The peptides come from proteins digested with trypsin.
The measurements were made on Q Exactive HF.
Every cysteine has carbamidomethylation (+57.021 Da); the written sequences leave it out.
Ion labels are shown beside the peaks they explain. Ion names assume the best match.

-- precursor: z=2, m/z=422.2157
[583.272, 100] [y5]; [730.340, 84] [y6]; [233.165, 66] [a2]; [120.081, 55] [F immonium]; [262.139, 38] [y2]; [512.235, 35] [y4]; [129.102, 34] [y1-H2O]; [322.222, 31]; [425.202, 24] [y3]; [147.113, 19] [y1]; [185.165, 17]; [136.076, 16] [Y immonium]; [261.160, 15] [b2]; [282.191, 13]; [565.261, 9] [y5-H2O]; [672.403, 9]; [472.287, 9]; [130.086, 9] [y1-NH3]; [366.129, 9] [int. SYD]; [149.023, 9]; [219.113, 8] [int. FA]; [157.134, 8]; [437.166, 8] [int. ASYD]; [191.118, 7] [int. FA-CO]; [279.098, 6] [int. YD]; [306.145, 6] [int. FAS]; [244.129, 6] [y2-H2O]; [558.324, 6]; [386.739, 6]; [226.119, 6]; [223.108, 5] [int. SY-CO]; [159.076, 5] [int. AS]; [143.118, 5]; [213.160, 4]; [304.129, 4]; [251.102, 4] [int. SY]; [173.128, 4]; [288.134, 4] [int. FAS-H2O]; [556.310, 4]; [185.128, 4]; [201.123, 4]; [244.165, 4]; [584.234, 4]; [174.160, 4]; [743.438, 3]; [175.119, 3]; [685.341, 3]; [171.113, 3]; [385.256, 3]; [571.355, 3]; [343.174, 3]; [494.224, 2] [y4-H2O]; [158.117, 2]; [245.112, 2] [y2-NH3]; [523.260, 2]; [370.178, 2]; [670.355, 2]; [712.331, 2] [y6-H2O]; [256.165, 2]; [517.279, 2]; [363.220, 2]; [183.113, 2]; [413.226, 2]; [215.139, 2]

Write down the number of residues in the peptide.
7 residues in total.

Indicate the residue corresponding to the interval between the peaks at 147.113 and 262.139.
The gap equals 115.026 and corresponds to aspartate (D), which has a residue mass of 115.027.

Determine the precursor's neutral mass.
The expression (m/z − 1.00728) × 2 evaluates to 842.417 Da.

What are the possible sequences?
IFASYDK (confidence 99%)

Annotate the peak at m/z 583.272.
The peak at m/z 583.272 is assigned to y5, which represents the last 5 residues (ASYDK), charge 1+.

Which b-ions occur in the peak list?
b2.

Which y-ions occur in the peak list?
y1, y2, y3, y4, y5 and y6.

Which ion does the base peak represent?
m/z 583.272: y5, the last 5 residues (ASYDK), charge 1+.